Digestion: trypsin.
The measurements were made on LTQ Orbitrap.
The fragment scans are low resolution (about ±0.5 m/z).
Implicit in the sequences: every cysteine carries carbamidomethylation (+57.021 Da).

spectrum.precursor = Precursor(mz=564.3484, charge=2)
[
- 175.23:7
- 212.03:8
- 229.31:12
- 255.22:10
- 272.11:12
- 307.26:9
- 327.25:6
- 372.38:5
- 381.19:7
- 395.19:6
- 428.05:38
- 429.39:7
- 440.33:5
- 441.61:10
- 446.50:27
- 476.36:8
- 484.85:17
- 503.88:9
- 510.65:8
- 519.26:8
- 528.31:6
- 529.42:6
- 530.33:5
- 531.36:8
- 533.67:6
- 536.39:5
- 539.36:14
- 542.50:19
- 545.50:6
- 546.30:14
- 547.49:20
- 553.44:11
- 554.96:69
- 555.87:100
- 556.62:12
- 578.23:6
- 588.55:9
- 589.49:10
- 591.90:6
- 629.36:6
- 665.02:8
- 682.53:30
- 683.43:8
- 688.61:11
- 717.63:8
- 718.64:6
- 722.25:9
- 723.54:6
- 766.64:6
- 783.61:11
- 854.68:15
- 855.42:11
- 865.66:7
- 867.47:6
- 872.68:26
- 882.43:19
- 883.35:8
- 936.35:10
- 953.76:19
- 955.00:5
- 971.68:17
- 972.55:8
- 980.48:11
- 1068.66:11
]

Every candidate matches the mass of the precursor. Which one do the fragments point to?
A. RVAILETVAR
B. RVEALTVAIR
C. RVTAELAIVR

A, that is, RVAILETVAR. Compare the matched b and y ions: 13 for A, 5 for B and 6 for C.

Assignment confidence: very strong, 99%
Marked peaks: prec-H2O 2+ at 554.96, y8-H2O 2+ at 428.05, b6 at 682.53, y4 at 446.50, y8 at 872.68, b9 at 953.76, y9 at 971.68, y8-H2O or a8 at 854.68, y2-NH3 at 229.31, b5 at 553.44, b7 at 783.61, y6 at 688.61, b6 isotope at 683.43, y9 isotope at 972.55, y1 at 175.23, y4-NH3 at 429.39, b8-NH3 at 865.66, b7-NH3 at 766.64, b5-NH3 at 536.39, b4 at 440.33